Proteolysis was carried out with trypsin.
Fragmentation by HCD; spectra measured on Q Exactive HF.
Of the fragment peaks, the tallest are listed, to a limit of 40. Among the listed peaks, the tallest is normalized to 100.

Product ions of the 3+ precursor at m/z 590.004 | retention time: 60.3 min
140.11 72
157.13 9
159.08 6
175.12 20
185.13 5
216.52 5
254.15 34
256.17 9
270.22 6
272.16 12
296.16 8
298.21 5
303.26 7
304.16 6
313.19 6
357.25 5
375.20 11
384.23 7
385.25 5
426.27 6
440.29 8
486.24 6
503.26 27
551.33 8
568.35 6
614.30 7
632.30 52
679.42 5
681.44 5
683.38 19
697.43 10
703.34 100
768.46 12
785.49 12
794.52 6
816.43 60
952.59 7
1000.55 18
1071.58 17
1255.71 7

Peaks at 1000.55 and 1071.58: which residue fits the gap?
Measured gap 71.03 versus residue mass 71.04: a match to alanine (A).

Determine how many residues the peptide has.
The peptide has 15 residues.

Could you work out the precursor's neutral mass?
1766.990 Da, found by subtracting 1.00728 from the m/z and multiplying the difference by 3.

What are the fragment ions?
y1 +R: 175.12
y2 +E: 304.16
y3 +A: 375.20
y4 +Q: 503.26
y5 +E: 632.30
y6 +A: 703.34
y7 +L: 816.43
y8 +K(prop): 1000.55
y9 +A: 1071.58
y10 +K(prop): 1255.71
b2 +AS: 159.08
b3 +L: 272.16
b4 +I: 385.25
b6 +QK(prop): 697.43
b7 +A: 768.46
b8 +K(prop): 952.59
y5-H2O: 614.30
y11-H2O^2: 683.38
b3-H2O: 254.15
b6-H2O: 679.42
a4: 357.25
int. LA-CO: 157.13
int. LA: 185.13
int. K(prop)A: 256.17
int. K(prop)L-CO: 270.22
int. K(prop)L: 298.21
int. QK(prop): 313.19
int. QK(prop)A: 384.23
int. IQK(prop): 426.27
int. K(prop)AK(prop): 440.29
int. QK(prop)AK(prop): 568.35

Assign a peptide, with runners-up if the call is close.
1. ASLIQK(prop)AK(prop)LAEQAER	fairly confident, 90%

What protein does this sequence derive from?
14-3-3 protein sigma (SFN, P31947), residues 4 to 18.

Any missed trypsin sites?
None present.

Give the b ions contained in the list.
b2, b3, b4, b6, b7 and b8.